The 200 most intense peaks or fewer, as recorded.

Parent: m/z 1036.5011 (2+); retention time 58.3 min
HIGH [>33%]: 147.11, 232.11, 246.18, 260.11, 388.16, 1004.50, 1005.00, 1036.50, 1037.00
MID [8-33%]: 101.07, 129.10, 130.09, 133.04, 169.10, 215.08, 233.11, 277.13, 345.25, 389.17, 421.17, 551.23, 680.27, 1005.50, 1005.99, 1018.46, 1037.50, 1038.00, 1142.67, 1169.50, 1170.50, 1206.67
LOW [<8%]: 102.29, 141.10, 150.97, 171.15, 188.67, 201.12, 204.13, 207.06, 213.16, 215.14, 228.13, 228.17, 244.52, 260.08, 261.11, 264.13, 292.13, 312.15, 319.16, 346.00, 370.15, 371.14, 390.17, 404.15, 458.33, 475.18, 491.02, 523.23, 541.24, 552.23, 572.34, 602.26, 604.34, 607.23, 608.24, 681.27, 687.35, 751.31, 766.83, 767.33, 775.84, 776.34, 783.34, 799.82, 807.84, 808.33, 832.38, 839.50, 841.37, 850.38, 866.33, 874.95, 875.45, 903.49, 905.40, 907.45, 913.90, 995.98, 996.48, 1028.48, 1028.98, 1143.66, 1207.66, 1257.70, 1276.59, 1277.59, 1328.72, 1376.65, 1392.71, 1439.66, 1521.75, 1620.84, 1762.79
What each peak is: y(1) +K = 147.11, y(2) +V = 246.18, y(3) +V = 345.25, y(4) +I = 458.33, y(8) = 903.49, y(10) +FR = 1206.67, y(12) +AD = 1392.71, y(13) +E = 1521.75, b(2) +C[+57.0215]V = 260.11, b(3) +Q = 388.16, b(4) +Y = 551.23, b(5) +E = 680.27, b(6) +A = 751.31, b(7) +D = 866.33, b(9) +FR = 1169.50, b(13)++ = 807.84, b(15)++ +IV = 913.90, y(1)-H2O = 129.10, y(1)-NH3 = 130.09, y(2)-H2O = 228.17, y(8)-CH4SO = 839.50, y(11)-CH4SO = 1257.70, y(14)-CH4SO = 1620.84, b(3)-H2O = 370.15, b(3)-NH3 = 371.14, b(15)-NH3++ = 905.40, a(1) = 133.04, a(2) = 232.11, a(4) = 523.23, p-CH4SO++ = 1004.50, p++ = 1036.50, internal-SI = 201.12, internal-IV = 213.16, internal-VQ = 228.13, internal-QY-CO = 264.13, internal-QY = 292.13, internal-QYE = 421.17, Q immonium = 101.07, a(2) isotope = 233.11, b(2) isotope = 261.11, b(3) isotope = 389.17, b(3) 2nd isotope = 390.17, b(5) isotope = 681.27, p-CH4SO++ isotope = 1005.00, p-CH4SO++ 2nd isotope = 1005.50, p-CH4SO++ 3rd isotope = 1005.99, p++ isotope = 1037.00, p++ 2nd isotope = 1037.50, p++ 3rd isotope = 1038.00, b(9) isotope = 1170.50, y(10) isotope = 1207.66
Peptide: C[+57.0215]VQYEADFRPNM[+15.9949]SIVVK
Chance of being right: 98%
Alternative assignments: none found
Intensity explained: 78%
Bonds covered: 11 of 16
Neutral mass: 2070.988 Da

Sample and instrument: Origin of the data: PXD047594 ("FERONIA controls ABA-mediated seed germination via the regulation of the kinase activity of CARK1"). Material from Arabidopsis thaliana was analysed. Recorded for this sample: material: immunoprecipitated protein; extract: immunoprecipitation, tryptic digest. Digestion was done with trypsin. The instrument was Q Exactive HF, and the fragmentation method was HCD.